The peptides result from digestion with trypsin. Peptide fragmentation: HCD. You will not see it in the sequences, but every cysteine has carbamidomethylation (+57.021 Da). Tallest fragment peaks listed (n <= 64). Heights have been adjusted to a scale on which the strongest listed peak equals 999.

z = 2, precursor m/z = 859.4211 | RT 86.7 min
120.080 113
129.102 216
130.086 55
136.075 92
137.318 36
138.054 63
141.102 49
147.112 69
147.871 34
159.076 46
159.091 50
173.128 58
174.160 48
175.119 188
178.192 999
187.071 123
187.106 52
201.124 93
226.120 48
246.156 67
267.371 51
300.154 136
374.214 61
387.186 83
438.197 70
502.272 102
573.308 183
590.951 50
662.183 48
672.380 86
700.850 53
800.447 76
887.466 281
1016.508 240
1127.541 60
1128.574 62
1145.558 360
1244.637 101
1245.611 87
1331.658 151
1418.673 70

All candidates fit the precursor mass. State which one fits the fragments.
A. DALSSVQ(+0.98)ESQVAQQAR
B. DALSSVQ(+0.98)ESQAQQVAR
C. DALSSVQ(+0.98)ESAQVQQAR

The answer is A.

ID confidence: 99%
What each peak is: 175.119 y1 | 246.156 y2 | 374.214 y3 | 502.272 y4 | 573.308 y5 | 672.380 y6 | 800.447 y7 | 887.466 y8 | 1016.508 y9 | 1145.558 y10 | 1244.637 y11 | 1331.658 y12 | 1418.673 y13 | 187.071 b2 | 300.154 b3 | 387.186 b4 | 700.850 y13-18^2 | 159.076 a2 | 173.128 int(LS-28) | 187.106 int(SV) | 201.124 int(LS)